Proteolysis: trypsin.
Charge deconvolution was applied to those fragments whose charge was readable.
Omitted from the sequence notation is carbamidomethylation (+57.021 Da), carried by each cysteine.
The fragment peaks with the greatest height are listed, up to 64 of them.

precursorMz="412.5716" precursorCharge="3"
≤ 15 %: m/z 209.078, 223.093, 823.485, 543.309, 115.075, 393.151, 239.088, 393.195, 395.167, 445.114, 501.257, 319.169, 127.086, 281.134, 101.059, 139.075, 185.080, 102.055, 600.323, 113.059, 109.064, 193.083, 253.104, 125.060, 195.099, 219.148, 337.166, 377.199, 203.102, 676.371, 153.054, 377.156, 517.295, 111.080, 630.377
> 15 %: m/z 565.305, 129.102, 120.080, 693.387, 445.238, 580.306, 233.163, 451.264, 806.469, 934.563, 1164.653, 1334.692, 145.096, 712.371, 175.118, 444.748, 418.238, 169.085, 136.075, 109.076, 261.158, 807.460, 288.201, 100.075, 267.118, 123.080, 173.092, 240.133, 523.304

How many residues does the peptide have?
The peptide is 10 residues long.

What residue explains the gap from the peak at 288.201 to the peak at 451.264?
The peaks are 163.063 apart, matching tyrosine (Y) with residue mass 163.063.

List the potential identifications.
1. ATEKLLEYLR: high, 99%

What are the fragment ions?
y1 (175.118), y2 (288.201), y3 (451.264), y4 (580.306), y5 (693.387), y6 (806.469), y7 (934.563), y9 (1164.653), b2 (173.092), b5 (543.309), y8-H2O++ (523.304), a2 (145.096), immonium E (102.055), immonium Y (136.075)

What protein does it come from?
Myb-binding protein 1A (MYBBP1A, Q9BQG0, Homo sapiens), residues 53 to 62 (other genes whose proteins hold it: 1).

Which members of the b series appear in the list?
b2 and b5.

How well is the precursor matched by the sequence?
A theoretical m/z of 412.5713 puts the error at +0.7 ppm.

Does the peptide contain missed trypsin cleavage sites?
Missed cleavages: 1; C-terminal to K4.